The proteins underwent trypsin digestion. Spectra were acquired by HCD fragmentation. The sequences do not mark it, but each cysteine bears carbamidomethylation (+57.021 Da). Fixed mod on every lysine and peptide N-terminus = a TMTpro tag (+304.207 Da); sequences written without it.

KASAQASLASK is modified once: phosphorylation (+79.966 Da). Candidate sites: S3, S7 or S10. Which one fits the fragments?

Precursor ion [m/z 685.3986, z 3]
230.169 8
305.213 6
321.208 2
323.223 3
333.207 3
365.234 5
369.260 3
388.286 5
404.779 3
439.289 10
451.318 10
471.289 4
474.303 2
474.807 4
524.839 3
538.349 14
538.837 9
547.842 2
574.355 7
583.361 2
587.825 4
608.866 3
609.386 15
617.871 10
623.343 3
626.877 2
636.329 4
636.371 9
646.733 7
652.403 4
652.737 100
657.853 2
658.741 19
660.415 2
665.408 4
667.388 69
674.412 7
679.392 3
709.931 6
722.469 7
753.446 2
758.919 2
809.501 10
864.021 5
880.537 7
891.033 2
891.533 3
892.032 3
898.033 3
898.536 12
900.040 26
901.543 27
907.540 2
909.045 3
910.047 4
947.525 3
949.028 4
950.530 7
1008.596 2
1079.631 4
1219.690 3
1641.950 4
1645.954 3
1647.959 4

The position is S3, as in KAS[Phospho]AQASLASK. The ions b(5)++ at 587.825, y(5)+ at 809.501 and y(6)+ at 880.537 fit S3 and not S7. Localization to S3 is in line with y(2)+ at 538.349, y(3)+ at 609.386 and y(5)+ at 809.501; localization to S10 is not.

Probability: 99%
Ions assigned: tag ion at 305.213, b(1)++ at 369.260, b(2)++ at 404.779, b(3)-H3PO4++ at 439.289, y(1)+ at 451.318, b(4)-H3PO4++ at 474.807, y(2)+ at 538.349, b(5)-H3PO4++ at 538.837, b(6)-H3PO4++ at 574.355, b(5)++ at 587.825, y(3)+ at 609.386, b(7)-H3PO4++ at 617.871, b(6)++ at 623.343, p-H3PO4+++ at 652.737, b(7)-H2O++ at 657.853, b(8)-H3PO4++ at 674.412, p-H2O+++ at 679.392, b(9)-H3PO4++ at 709.931, y(4)+ at 722.469, b(10)-H3PO4++ at 753.446, b(9)++ at 758.919, y(5)+ at 809.501, y(6)+ at 880.537, y(7)+ at 1008.596, y(8)+ at 1079.631, y(10)-H3PO4+ at 1219.690